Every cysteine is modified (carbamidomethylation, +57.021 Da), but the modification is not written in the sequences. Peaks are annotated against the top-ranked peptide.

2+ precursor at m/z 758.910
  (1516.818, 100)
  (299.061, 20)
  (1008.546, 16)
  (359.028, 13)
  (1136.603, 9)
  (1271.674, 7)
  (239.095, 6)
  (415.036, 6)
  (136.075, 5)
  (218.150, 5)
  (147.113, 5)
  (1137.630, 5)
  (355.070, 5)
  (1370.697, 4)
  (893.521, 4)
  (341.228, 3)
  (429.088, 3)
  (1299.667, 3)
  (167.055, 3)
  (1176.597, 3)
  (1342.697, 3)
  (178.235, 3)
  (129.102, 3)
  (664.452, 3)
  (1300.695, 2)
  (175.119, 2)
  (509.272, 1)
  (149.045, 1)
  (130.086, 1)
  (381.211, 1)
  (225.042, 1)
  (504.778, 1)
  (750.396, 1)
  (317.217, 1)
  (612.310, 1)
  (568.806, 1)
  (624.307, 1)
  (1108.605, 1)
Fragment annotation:
147.113: y1
218.150: y2
381.211: y3
509.272: y4
624.307: y5
1176.597: y10
341.228: b3
664.452: b6
893.521: b8
1008.546: b9
504.778: b9 2+
1136.603: b10
568.806: b10 2+
1299.667: b11
1370.697: b12
129.102: y1-H2O
130.086: y1-NH3
1108.605: a10
1271.674: a11
750.396: p-NH3 2+
1516.818: p
136.075: imm Y
Best hit: ALRPLLNDDQYAK, probability 99%
Formula: C67H109N19O21 | Share of listed intensity explained: 71% | Neutral mass: 1515.805 Da

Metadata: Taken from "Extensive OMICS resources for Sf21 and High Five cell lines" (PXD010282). The study's record names Spodoptera frugiperda and Trichoplusia ni. The sample: strain: High Five; material: cells; extract: tryptic peptides, high pH reversed-phase prefractionated; method: MaxQuant Andromeda peak list, HCD FTMS. Proteins were digested with trypsin. Fragment peaks have been charge-reduced to 1+ wherever their charge could be determined.